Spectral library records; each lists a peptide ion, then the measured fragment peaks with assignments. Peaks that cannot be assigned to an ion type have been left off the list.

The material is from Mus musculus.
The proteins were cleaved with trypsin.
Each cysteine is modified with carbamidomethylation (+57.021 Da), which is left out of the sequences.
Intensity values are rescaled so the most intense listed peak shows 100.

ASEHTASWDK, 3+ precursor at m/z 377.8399
> 102.055 (17) = Imm-E
> 110.072 (84) = Imm-H
> 129.102 (100) = y1-H2O
> 130.087 (38) = y1-NH3
> 131.081 (15) = a2
> 147.113 (57) = y1
> 159.092 (14) = Imm-W
> 262.139 (24) = y2
> 336.129 (10) = int(SEH-H2O)
> 354.140 (15) = int(SEH)
> 413.695 (31) = y7-H2O(2+)
> 422.700 (28) = y7(2+)
> 478.215 (10) = y8-H2O(2+)
> 521.736 (13) = y9-H2O(2+)
> 530.741 (23) = y9(2+)
> 535.249 (21) = y4
> 606.290 (17) = y5
> 707.334 (36) = y6
Certainty: confident, 99%

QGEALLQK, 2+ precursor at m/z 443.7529
> 101.071 (27) = a1
> 102.055 (30) = Imm-E
> 129.102 (100) = y1-H2O
> 130.086 (42) = y1-NH3
> 147.113 (77) = y1
> 158.092 (10) = a2
> 168.076 (11) = b2-H2O
> 169.061 (18) = b2-NH3
> 201.086 (12) = int(EA)
> 242.148 (17) = int(LQ)
> 257.161 (21) = y2-H2O
> 258.144 (32) = y2-NH3
> 275.171 (21) = y2
> 298.101 (29) = b3-NH3
> 368.155 (9) = b4-H2O
> 369.140 (31) = b4-NH3
> 388.256 (41) = y3
> 434.747 (54) = prec-H2O(2+)
> 481.240 (30) = b5-H2O
> 482.229 (12) = b5-NH3
> 501.339 (26) = y4
> 572.373 (21) = y5
> 594.325 (17) = b6-H2O
> 722.375 (10) = b7-H2O
> 758.436 (10) = y7
Certainty: confident, 99%

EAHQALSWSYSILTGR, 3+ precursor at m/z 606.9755
> 110.072 (19) = Imm-H
> 136.076 (100) = Imm-Y
> 159.091 (99) = Imm-W
> 175.119 (22) = y1
> 333.189 (47) = y3
> 338.143 (17) = b3
> 446.271 (99) = y4
> 466.204 (18) = b4
> 537.241 (31) = b5
> 559.358 (48) = y5
> 646.388 (98) = y6
> 650.323 (33) = b6
> 719.340 (21) = b7-H2O
> 737.358 (18) = b7
> 809.455 (45) = y7
> 896.485 (37) = y8
Certainty: confident, 99%

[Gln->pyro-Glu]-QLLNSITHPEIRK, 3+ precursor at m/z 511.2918
> 101.071 (19) = Imm-Q
> 102.055 (39) = Imm-E
> 110.072 (46) = Imm-H
> 129.102 (100) = y1-H2O
> 130.086 (16) = y1-NH3
> 147.113 (30) = y1
> 197.129 (34) = a2
> 390.229 (18) = y6(2+)
> 416.299 (13) = y3
> 440.755 (14) = y7(2+)
> 540.813 (31) = y9(2+)
> 589.316 (40) = y10-NH3(2+)
> 597.835 (36) = y10(2+)
> 598.332 (43) = y10(2+) isotope
> 642.393 (87) = y5
> 779.454 (18) = y6
> 880.503 (21) = y7
Certainty: confident, 99%

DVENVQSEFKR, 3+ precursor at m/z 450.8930
> 102.055 (8) = Imm-E
> 120.081 (26) = Imm-F
> 175.119 (24) = y1
> 187.107 (100) = a2
> 215.103 (11) = b2
> 297.154 (6) = int(VQS-H2O)
> 315.166 (8) = int(VQS)
> 389.198 (14) = y6-NH3(2+)
> 447.243 (7) = y7(2+)
> 504.266 (6) = y8(2+)
> 559.782 (12) = y9-H2O(2+)
> 568.786 (9) = y9(2+)
> 579.321 (5) = y4
> 666.356 (30) = y5
> 776.407 (5) = y6-H2O
> 777.386 (10) = y6-NH3
> 794.414 (27) = y6
> 893.479 (6) = y7
Certainty: confident, 99%